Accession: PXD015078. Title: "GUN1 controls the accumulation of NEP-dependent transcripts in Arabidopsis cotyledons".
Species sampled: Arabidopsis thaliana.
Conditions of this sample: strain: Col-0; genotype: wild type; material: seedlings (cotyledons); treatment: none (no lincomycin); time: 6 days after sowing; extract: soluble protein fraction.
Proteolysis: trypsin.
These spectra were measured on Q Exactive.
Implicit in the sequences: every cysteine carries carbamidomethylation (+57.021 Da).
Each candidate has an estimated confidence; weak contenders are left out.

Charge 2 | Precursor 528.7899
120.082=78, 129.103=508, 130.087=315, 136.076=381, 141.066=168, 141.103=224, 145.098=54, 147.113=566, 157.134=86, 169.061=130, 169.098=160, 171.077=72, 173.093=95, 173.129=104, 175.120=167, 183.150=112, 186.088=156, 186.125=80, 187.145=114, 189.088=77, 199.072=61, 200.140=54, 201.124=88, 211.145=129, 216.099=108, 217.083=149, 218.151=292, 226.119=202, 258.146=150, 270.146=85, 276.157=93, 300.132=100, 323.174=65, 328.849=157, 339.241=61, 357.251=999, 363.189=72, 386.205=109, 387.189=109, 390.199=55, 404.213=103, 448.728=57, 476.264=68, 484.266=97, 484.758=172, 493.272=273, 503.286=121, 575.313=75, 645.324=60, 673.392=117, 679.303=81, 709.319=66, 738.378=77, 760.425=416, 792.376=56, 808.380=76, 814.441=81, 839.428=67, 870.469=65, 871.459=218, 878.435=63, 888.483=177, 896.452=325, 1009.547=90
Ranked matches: {"APQSGLVQEK": "99%"}
Mods: none
Formula: C45H77N13O16
Bond coverage: 8 of 9
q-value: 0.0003
Observed mass: 1055.565 Da
Stretches of unproven order: G5-L6
Annotation: 147.113 (y1+), 276.157 (y2+), 404.213 (y3+), 503.286 (y4+), 673.392 (y6+), 760.425 (y7+), 888.483 (y8+), 493.272 (y9++), 169.098 (b2+), 129.103 (y1-H2O+), 130.087 (y1-NH3+), 258.146 (y2-H2O+), 386.205 (y3-H2O+), 387.189 (y3-NH3+), 870.469 (y8-H2O+), 871.459 (y8-NH3+), 484.266 (y9-H2O++), 484.758 (y9-NH3++), 141.103 (a2+)